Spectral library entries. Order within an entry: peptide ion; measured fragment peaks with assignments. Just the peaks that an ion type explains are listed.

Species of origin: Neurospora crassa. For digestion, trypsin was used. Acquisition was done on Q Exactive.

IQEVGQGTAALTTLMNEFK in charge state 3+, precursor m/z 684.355
102.055[32] <Imm-E>
104.053[41] <Imm-M>
120.081[100] <Imm-F>
129.102[40] <y1-18>
130.086[20] <y1-17>
147.113[32] <y1>
225.123[16] <b2-17>
242.150[52] <b2>
294.181[25] <y2>
371.193[23] <b3>
537.268[20] <y4>
668.304[31] <y5>
882.439[22] <y7>
983.488[31] <y8>
Estimated confidence: high, 99%

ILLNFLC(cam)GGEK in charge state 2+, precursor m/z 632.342
120.081[42] <Imm-F>
129.102[29] <y1-18>
130.087[10] <y1-17>
133.043[5] <Imm-C(cam)>
147.113[14] <y1>
199.180[100] <a2>
227.175[50] <b2>
228.134[17] <internal LN>
234.124[6] <internal NF-28>
262.118[8] <internal NF>
333.178[5] <y3>
375.203[16] <internal LNF>
390.198[23] <y4>
404.122[8] <internal C(cam)GGE>
550.229[36] <y5>
663.312[22] <y6>
810.380[21] <y7>
907.388[6] <y8-17>
924.422[23] <y8>
1037.504[20] <y9>
Estimated confidence: high, 99%

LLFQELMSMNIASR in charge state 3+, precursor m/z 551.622
104.053[65] <Imm-M>
120.081[100] <Imm-F>
131.081[20] <internal AS-28>
158.092[17] <y1-17>
159.077[16] <internal AS>
175.119[64] <y1>
199.180[39] <a2>
227.175[21] <b2>
245.126[17] <y2-17>
262.152[14] <y2>
276.134[32] <internal FQ>
333.188[59] <y3>
405.176[19] <internal FQE>
446.272[29] <y4>
543.290[14] <y5-17>
560.315[62] <y5>
631.344[18] <b5>
691.354[17] <y6>
778.389[38] <y7>
909.431[18] <y8>
Estimated confidence: high, 99%